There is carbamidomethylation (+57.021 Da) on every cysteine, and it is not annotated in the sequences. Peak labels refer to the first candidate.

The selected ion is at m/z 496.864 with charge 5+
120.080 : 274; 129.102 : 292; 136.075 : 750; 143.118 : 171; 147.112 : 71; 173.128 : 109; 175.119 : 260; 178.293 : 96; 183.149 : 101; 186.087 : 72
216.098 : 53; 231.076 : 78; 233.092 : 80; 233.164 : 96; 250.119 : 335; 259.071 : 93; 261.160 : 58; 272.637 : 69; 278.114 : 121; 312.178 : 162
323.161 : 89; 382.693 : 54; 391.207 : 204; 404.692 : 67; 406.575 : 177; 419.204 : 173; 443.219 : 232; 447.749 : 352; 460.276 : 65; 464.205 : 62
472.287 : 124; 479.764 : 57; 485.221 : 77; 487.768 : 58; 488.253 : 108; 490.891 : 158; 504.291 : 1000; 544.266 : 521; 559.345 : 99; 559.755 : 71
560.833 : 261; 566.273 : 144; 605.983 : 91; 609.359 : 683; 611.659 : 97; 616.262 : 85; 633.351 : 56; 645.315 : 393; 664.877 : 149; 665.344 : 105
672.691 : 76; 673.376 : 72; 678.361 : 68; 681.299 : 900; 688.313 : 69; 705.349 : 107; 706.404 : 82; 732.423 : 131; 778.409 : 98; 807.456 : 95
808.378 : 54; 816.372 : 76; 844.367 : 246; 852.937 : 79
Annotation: 175.119 y1 +R; 391.207 y6 2+; 447.749 y7 2+ +I; 504.291 y8 2+ +L; 560.833 y9 2+ +L; 609.359 y10 2+ +P; 406.575 y10 3+; 852.937 y14 2+; 611.659 y15 3+ +K; 678.361 y17 3+ +TV; 278.114 b2 +NY; 382.693 y6-NH3 2+; 664.877 y11-NH3 2+; 559.755 b10-NH3 2+; 250.119 a2; 136.075 immonium Y
Matches:
#1 NYGITVKEDDQPLLIHRPSER	high
Modified residues: none
Elemental formula: C108H174N32O35
Monoisotopic mass: 2479.2819 Da
Share of listed intensity explained: 41%
Bond coverage: 10 of 20
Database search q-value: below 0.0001
Residues the ladder does not order: N1-Y2, G3-I4, T5-V6, E8-Q11, H16-E20

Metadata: Sample from Mus musculus. Sample conditions: material: chromatoid body from testis; genotype: Smg6 germ-cell conditional knockout (Ngn3-Cre); extract: DDX4 immunoprecipitation (chromatoid body isolation). The sample was digested using trypsin. The instrument was LTQ Orbitrap Elite, and the fragmentation method was HCD.